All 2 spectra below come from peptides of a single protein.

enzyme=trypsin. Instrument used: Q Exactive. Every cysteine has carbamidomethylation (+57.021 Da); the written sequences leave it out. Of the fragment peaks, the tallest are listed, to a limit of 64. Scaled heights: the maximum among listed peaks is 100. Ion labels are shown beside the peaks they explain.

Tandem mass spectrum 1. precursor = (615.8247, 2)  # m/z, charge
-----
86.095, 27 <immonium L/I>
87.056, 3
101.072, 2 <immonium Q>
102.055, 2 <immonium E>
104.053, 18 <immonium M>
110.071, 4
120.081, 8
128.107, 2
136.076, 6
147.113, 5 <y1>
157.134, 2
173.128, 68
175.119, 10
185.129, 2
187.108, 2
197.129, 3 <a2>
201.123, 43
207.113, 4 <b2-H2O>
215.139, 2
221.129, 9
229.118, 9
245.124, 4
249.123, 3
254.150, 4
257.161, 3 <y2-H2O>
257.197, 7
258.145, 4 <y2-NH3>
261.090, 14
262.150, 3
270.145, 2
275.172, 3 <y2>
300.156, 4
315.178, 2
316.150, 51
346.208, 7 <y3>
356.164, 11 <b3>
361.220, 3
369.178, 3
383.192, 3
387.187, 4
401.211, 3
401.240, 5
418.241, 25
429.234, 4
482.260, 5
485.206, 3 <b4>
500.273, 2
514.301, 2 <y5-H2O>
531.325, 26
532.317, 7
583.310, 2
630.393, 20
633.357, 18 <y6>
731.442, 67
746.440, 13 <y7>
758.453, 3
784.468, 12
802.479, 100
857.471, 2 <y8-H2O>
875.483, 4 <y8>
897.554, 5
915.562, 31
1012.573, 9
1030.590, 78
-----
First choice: [Gln->pyro-Glu]-QLMELTSVAQK (prob. 0.99)
Likely co-fragmented peptide: SIDIATVLGVSR (2+), giving y1 175.119, b2 201.123, y2 262.150, b3 316.150, y3 361.220, y4 418.241, b4 429.234, b5 500.273, y5 531.325, y6 630.393, y7 731.442, y8 802.479, y9 915.562, y10 1030.590

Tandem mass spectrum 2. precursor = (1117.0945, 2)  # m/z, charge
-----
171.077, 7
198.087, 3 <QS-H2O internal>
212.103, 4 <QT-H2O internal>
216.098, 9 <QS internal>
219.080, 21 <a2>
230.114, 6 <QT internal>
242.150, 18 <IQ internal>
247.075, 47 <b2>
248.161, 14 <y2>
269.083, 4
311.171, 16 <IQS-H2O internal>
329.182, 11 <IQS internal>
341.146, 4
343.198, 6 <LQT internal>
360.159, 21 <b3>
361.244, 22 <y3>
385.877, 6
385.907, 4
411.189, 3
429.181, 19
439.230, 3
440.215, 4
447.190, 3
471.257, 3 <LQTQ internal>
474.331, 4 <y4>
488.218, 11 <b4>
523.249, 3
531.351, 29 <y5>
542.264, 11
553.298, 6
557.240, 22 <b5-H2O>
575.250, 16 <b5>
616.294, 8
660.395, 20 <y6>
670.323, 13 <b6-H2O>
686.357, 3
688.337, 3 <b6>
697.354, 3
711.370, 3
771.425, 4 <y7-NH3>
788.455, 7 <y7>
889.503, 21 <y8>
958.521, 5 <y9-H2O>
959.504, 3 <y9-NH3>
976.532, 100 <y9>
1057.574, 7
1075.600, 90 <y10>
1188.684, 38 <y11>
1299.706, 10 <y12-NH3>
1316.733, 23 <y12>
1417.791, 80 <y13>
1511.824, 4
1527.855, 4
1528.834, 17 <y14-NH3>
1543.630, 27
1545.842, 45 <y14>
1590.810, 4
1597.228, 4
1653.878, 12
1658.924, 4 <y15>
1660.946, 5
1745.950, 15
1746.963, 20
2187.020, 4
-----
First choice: DMIQSLQTQIVSTQEGLLTK (prob. 0.99)

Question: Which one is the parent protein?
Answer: Uncharacterized protein (FUT82_04485, A0A0B7GW31, Treponema phagedenis).

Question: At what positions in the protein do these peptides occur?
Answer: QLMELTSVAQK (114-124), DMIQSLQTQIVSTQEGLLTK (768-787).

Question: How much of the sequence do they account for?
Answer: 31 of 1103 residues; coverage 3%.